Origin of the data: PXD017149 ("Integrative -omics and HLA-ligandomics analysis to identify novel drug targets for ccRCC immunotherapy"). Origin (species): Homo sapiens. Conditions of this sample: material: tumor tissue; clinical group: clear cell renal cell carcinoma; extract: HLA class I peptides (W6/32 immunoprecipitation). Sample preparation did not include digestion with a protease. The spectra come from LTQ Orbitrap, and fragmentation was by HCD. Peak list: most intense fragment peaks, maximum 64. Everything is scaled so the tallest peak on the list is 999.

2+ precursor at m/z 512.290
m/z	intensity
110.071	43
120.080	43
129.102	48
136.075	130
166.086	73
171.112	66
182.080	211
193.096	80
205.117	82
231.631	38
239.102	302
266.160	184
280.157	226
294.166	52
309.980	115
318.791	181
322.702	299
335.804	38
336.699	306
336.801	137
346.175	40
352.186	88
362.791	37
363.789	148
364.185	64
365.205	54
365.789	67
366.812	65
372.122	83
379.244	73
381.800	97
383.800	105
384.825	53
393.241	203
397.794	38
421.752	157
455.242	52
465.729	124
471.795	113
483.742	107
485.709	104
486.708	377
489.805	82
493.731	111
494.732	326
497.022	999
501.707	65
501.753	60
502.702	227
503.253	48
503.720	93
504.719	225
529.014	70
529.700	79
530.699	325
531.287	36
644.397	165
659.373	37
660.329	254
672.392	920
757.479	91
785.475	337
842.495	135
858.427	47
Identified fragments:
* 182.080 = y1+ +Y
* 239.102 = y2+ +G
* 352.186 = y3+ +I
* 659.373 = y6+ +PPI
* 294.166 = b2+ +HR
* 365.205 = b3+ +A
* 231.631 = b4++ +P
* 280.157 = b5++ +P
* 672.392 = b6+ +I
* 336.699 = b6++
* 785.475 = b7+ +I
* 393.241 = b7++
* 842.495 = b8+ +G
* 421.752 = b8++
* 644.397 = a6+
* 757.479 = a7+
* 110.071 = immonium H
* 136.075 = immonium Y
Candidate: HRAPPIIGY
Reliability: 99%
Alternatives: none
Modified residues: none; Chemical formula: C48H74N14O11; Intensity explained: 36%; Bond coverage: 7 of 8; Precursor neutral mass: 1022.565 Da; Order taken from the database: H1-R2